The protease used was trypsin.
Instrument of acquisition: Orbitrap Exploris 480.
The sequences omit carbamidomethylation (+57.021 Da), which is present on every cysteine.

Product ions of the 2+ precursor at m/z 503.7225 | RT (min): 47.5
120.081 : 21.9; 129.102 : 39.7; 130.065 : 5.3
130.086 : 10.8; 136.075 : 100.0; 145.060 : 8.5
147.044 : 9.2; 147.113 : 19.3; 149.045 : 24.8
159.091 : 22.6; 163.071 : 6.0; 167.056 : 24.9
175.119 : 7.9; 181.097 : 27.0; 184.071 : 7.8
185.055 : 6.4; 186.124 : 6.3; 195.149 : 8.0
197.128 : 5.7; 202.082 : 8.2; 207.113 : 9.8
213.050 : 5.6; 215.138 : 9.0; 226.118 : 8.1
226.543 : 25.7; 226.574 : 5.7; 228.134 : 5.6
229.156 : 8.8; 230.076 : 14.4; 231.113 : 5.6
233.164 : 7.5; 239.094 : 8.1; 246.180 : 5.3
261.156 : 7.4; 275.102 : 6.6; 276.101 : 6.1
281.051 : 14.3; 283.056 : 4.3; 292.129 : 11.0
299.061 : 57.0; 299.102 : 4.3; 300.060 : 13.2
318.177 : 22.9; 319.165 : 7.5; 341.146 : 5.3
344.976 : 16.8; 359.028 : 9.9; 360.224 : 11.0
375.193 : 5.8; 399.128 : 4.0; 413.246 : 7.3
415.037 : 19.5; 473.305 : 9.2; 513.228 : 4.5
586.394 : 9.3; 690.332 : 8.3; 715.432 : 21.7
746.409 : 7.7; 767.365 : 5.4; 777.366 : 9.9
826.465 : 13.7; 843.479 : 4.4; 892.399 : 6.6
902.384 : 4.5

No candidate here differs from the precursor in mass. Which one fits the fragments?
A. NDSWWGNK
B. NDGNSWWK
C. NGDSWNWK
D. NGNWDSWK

It's A: NDSWWGNK. b and y ions matched: 7 for A, 4 for B, 2 for C and 2 for D.

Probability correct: 0.99
Interpreted peaks: 129.102 is y1-H2O | 318.177 is y3 | 159.091 is immonium W | 147.113 is y1 | 230.076 is b2 | 130.086 is y1-NH3 | 777.366 is y6 | 690.332 is y5 | 202.082 is a2 | 261.156 is y2 | 892.399 is y7 | 213.050 is b2-NH3 | 299.102 is b3-H2O